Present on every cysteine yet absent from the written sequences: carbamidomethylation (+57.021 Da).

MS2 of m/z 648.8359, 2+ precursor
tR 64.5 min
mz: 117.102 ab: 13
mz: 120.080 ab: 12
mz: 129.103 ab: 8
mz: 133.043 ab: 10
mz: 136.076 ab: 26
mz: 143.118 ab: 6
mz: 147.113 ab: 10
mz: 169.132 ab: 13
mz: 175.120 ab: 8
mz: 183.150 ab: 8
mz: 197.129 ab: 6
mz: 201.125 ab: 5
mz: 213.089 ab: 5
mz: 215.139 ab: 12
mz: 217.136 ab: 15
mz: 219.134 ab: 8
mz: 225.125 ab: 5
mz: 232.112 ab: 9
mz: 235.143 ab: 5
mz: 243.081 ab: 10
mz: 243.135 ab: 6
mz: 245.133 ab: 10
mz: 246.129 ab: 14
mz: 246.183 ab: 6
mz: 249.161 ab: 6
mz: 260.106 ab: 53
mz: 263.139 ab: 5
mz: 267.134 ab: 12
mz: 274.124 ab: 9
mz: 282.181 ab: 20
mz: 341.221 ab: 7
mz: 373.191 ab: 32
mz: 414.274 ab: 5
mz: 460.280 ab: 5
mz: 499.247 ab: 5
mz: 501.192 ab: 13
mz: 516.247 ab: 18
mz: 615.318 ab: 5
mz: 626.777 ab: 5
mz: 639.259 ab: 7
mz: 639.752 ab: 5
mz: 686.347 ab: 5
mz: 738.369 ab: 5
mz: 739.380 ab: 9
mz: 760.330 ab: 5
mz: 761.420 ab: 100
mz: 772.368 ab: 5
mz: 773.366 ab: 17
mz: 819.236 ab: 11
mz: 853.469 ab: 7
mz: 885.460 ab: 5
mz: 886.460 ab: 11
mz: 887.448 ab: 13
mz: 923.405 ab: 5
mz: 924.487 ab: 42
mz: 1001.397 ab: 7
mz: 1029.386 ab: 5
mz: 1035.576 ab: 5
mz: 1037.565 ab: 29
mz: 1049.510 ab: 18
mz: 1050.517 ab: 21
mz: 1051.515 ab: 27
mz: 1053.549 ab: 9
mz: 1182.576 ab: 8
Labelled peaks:
147.113 y1
246.183 y2
460.280 y4
761.420 y7
924.487 y8
1037.565 y9
260.106 b2
373.191 b3
129.103 y1-H2O
232.112 a2
516.247 int PGFVD
615.318 int PGFVDV
120.080 imm. F
133.043 imm. C(cam)
136.076 imm. Y
Ranked matches:
  VCLYPGFVDVK: 99%
Mods: only the fixed ones; Chemical formula: C61H93N13O16S; Monoisotopic mass: 1295.6584 Da; Precursor mass error: -0.9 ppm; Backbone bonds with an ion: 6 of 10; From protein: Alpha-ketoglutarate-dependent dioxygenase alkB homolog 3 (ALKBH3, Q96Q83); Position in protein: 90-100; Taxon: Homo sapiens; Measured neutral mass: 1295.657 Da

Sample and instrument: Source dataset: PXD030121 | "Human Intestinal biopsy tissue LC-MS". Sample source (organism): Homo sapiens. Biopsy ground in liquid nitrogen, TCA/acetone precipitation, urea solubilisation, reduction/alkylation, trypsin digestion; EASY-nLC 1200 nanoflow LC, Orbitrap Exploris 480, label-free. Sample details: material: colon biopsy tissue; clinical group: severe ulcerative colitis; treatment: none (no infliximab history). The digest was prepared with trypsin. The fragmentation method was HCD, and the measurements were made on Orbitrap Exploris 480.